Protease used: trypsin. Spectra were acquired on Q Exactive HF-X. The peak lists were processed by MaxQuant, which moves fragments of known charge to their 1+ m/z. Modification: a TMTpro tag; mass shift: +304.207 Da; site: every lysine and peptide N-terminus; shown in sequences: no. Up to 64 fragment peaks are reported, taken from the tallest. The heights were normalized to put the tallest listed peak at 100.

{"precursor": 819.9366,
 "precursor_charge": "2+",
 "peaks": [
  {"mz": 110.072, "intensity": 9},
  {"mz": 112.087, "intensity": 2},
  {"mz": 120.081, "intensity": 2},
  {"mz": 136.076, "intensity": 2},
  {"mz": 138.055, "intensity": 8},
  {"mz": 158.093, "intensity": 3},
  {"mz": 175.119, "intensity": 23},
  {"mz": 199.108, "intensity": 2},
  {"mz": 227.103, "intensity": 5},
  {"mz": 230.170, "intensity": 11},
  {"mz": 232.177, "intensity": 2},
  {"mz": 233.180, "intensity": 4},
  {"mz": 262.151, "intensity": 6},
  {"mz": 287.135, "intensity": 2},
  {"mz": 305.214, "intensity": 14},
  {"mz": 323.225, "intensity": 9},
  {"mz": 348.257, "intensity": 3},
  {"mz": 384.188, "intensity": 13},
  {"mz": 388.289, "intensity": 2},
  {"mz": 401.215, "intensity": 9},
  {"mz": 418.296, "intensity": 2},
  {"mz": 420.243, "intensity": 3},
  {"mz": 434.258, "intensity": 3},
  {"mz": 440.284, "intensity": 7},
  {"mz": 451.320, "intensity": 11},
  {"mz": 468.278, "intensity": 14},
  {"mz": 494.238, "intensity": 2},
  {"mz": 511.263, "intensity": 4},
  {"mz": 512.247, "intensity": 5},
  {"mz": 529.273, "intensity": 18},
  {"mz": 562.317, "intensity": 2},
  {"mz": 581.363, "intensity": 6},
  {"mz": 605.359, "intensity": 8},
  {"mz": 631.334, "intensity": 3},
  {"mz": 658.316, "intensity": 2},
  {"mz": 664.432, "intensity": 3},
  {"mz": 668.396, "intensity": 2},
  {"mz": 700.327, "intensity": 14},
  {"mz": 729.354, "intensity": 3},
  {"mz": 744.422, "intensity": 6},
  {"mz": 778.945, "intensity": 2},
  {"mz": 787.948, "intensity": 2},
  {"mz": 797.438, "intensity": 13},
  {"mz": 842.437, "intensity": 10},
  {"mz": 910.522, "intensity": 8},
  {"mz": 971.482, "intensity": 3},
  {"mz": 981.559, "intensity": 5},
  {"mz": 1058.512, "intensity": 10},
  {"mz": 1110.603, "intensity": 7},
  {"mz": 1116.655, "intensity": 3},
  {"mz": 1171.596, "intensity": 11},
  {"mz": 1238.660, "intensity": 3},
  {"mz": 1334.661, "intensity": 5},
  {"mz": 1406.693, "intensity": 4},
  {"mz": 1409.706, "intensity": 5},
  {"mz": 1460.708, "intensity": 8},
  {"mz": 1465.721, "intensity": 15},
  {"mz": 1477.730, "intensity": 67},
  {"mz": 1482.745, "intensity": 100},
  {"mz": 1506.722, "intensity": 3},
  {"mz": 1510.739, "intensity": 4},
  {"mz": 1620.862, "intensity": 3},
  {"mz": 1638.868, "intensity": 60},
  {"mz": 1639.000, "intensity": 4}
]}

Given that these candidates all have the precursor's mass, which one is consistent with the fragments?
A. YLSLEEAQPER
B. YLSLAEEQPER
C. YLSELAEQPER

Answer: C

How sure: very high, 99%
Peaks accounted for:
* 112.087 = R-NH3 immonium
* 136.076 = Y immonium
* 158.093 = y1-NH3+
* 175.119 = y1+
* 287.135 = y2-NH3+
* 305.214 = whole tag
* 384.188 = y3-NH3+
* 401.215 = y3+
* 440.284 = a1+
* 468.278 = b1+
* 511.263 = y4-H2O+
* 512.247 = y4-NH3+
* 529.273 = y4+
* 581.363 = b2+
* 658.316 = y5+
* 668.396 = b3+
* 729.354 = y6+
* 797.438 = b4+
* 842.437 = y7+
* 910.522 = b5+
* 971.482 = y8+
* 981.559 = b6+
* 1058.512 = y9+
* 1110.603 = b7+
* 1171.596 = y10+
* 1238.660 = b8+
* 1638.868 = precursor+